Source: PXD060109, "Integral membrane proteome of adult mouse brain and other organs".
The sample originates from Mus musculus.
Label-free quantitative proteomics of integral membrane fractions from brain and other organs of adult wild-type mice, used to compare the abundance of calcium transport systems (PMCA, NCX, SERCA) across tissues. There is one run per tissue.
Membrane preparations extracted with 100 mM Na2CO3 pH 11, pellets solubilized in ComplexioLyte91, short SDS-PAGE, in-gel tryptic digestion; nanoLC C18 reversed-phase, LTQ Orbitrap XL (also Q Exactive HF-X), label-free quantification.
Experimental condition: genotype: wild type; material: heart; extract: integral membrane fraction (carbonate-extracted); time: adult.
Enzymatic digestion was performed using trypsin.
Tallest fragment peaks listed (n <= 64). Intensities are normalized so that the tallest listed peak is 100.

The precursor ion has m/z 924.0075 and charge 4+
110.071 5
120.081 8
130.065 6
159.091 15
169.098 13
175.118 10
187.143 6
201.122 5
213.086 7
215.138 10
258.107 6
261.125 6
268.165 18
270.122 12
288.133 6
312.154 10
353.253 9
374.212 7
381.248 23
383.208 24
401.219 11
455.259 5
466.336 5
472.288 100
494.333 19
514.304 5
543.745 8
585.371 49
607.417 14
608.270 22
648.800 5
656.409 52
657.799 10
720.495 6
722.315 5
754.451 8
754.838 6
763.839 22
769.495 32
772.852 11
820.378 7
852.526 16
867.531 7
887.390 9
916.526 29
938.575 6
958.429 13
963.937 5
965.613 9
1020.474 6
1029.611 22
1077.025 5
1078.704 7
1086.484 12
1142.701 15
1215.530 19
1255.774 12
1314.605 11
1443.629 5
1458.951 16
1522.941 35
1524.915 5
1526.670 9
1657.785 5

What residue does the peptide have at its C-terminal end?
R, that is, arginine.

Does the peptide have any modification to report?
Affirmative: oxidation on M26.

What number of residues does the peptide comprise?
33 residues in total.

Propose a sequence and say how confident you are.
LTHTSTMDAQEVETIWTILPAVILIM[Oxidation]IALPSLR (99%)

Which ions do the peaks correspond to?
472.288 = y4, 656.409 = y6, 585.371 = y5, 1522.941 = y14, 769.495 = y7, 916.526 = y8, 383.208 = internal TIW-H2O, 381.248 = internal LPAV, 1029.611 = y9, 763.839 = b14-H2O^2, 608.270 = b11^2, 494.333 = internal PAVIL, 1215.530 = b11, 268.165 = internal PAV, 852.526 = y8-CH4SO, 1142.701 = y10, 159.091 = imm W, 607.417 = internal PAVILI, 958.429 = b9, 169.098 = internal PA, 1086.484 = b10, 270.122 = internal WT-H2O, 1255.774 = y11, 1314.605 = b12, 401.219 = internal TIW, 772.852 = b14^2, 657.799 = b12^2, 175.118 = y1, 215.138 = b2, 965.613 = y9-CH4SO, 1526.670 = b14-H2O, 887.390 = b8, 543.745 = b10^2, 820.378 = b15-H2O^2, 1078.704 = y10-CH4SO, 374.212 = internal LIM[Oxidation], 288.133 = internal WT, 258.107 = internal QE, 1020.474 = b18-H2O^2, 187.143 = a2, 261.125 = internal IM[Oxidation], 514.304 = internal IWTI, 722.315 = b13^2, 1443.629 = b13, 201.122 = internal SL, 1657.785 = b15, 963.937 = b17-H2O^2, 648.800 = b12-H2O^2, 1077.025 = b19-H2O^2, 110.071 = imm H, 455.259 = y4-NH3

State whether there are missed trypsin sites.
Missed sites: 0.

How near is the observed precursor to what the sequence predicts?
theoretical_mz=924.0056; error=+2.1 ppm.